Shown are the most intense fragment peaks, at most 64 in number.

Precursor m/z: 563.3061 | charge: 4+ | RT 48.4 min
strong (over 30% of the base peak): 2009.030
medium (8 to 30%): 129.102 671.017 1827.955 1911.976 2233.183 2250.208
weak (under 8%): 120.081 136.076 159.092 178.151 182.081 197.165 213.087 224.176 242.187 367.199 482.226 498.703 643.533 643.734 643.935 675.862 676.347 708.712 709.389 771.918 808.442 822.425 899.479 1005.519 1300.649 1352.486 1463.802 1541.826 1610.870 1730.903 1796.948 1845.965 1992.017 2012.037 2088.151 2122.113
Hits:
1. KIPDWFLNRQKDVKDGKY (0.99)
Calculated mass: 2249.1957 Da
Precursor error: -0.2 ppm
Fragment assignments:
- y_1, 182.081
- y_3, 367.199
- y_4, 482.226
- y_6, 709.389
- y_11^2, 675.862
- y_12, 1463.802
- y_13, 1610.870
- y_14, 1796.948
- y_15, 1911.976
- y_16, 2009.030
- y_17, 2122.113
- b_2, 242.187
- b_12, 1541.826
- y_16-NH3, 1992.017
- b_2-H2O, 224.176
- parent, 2250.208
- int PD, 213.087
- imm F, 120.081
- imm Y, 136.076
- imm W, 159.092

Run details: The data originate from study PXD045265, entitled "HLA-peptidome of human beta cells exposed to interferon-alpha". In terms of species, the sample is from Homo sapiens. Recorded for this sample: strain: ECN90 beta-cell line; material: pancreatic beta cells; treatment: interferon-alpha; fraction: odd HPLC fractions pool. Enzyme field: none; sample not digested. Instrument used: Q Exactive HF.